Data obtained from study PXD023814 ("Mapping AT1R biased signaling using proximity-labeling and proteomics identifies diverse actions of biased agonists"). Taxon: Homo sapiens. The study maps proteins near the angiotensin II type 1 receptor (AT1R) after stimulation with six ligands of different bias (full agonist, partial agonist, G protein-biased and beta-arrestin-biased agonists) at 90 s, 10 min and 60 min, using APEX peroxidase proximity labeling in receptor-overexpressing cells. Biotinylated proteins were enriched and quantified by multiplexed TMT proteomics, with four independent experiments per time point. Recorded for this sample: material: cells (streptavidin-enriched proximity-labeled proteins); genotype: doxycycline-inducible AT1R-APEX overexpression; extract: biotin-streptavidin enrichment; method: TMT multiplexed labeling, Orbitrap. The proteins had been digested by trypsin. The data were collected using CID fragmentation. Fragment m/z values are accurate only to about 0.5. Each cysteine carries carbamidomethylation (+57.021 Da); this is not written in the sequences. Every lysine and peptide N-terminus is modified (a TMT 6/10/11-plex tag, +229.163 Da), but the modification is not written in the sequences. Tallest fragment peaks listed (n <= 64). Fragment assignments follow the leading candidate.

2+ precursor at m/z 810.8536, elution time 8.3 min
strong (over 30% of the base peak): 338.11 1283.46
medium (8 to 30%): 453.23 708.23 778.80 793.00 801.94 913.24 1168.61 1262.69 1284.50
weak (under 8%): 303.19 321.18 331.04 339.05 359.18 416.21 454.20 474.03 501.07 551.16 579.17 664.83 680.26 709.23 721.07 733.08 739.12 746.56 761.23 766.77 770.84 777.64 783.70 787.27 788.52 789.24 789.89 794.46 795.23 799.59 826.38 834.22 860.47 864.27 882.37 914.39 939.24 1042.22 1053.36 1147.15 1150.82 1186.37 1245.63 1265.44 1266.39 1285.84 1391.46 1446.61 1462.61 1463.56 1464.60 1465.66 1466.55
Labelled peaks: 338.11 [y2], 453.23 [y3], 739.12 [y6], 913.24 [y8], 1042.22 [y9], 1262.69 [y11], 359.18 [b1], 416.21 [b2], 579.17 [b3], 708.23 [b4], 795.23 [b5], 882.37 [b6], 1053.36 [b8], 1168.61 [b9], 1283.46 [b10], 1446.61 [b11], 321.18 [y2-17], 1265.44 [b10-18], 331.04 [a1], 680.26 [a4], 801.94 [parent-18(2+)], 454.20 [y3+i], 709.23 [b4+i], 914.39 [y8+i], 1284.50 [b10+i]
Interpretation: EGYESSGNDDYR (0.99)
Formula: C64[13C]4H98N17[15N]O28; Precursor error: +1.5 ppm